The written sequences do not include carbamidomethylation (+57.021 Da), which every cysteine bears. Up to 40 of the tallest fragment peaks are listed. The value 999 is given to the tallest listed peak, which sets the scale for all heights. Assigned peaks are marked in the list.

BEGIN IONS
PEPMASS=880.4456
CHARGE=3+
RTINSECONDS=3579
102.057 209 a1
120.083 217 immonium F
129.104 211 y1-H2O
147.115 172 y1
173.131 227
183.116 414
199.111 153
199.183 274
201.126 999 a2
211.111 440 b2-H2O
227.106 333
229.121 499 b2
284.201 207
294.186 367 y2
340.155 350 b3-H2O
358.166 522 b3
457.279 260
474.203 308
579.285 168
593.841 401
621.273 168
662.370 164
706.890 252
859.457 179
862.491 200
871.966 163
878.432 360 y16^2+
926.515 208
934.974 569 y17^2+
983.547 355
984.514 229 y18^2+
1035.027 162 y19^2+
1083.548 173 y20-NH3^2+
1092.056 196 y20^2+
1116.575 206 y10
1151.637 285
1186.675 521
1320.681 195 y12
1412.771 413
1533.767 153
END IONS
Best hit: EVEVNTVLSNSFGFGGHNACLIFK, probability 0.90
Calculated monoisotopic mass: 2638.2850 Da
Share of listed intensity explained: 51%
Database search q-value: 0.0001
Species: Brochothrix thermosphacta
Order not fixed by the main ion series: E1-V2, S9-F12, G13-F14, G15-I22

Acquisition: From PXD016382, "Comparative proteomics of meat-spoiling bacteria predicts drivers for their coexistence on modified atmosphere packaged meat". Experimental condition: material: bacterial cells; medium: meat simulation medium; time: exponential growth phase. Digestion of the proteins employed trypsin. The peptide ions were fragmented by HCD; the mass spectrometer was Q Exactive HF-X.